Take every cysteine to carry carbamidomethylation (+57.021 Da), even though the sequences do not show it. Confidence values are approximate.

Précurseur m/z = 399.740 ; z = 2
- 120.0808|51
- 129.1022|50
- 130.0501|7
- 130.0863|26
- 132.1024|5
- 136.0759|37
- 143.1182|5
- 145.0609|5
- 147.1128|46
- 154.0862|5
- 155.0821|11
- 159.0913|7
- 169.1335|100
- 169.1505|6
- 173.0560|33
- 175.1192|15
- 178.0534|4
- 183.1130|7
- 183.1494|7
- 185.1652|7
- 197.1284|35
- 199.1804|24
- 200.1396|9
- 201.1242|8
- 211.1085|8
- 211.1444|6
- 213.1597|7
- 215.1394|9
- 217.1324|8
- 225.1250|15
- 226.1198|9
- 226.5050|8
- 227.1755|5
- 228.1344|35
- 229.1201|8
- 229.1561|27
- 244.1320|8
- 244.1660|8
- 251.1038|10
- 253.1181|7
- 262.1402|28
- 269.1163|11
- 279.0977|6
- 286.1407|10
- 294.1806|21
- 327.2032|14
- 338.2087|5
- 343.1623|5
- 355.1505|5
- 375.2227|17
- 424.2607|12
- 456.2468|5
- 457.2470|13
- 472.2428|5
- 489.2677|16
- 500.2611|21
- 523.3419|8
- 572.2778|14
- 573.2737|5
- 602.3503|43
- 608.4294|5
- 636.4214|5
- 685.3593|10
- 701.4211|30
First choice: PVINLDK 0.99
Theoretical neutral mass: 797.4647 Da; Intensity explained: 44%; Peptide ends: one end was not made by the enzyme; Order taken from the database: none
Marked peaks:
- 129.1022: y(1)-H2O
- 130.0863: y(1)-NH3
- 147.1128: y(1)
- 169.1335: a(2)
- 197.1284: b(2)
- 244.1320: y(2)-H2O
- 262.1402: y(2)
- 327.2032: int. VIN
- 343.1623: int. NLD
- 375.2227: y(3)
- 424.2607: b(4)
- 456.2468: int. INLD
- 472.2428: y(4)-NH3
- 489.2677: y(4)
- 602.3503: y(5)
- 701.4211: y(6)

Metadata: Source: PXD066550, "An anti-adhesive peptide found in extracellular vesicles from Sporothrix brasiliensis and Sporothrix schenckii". Taxonomy: Sporothrix sp. Proteins were subjected to digestion with trypsin. Fragment spectra were generated by HCD and measured on Orbitrap Exploris 480.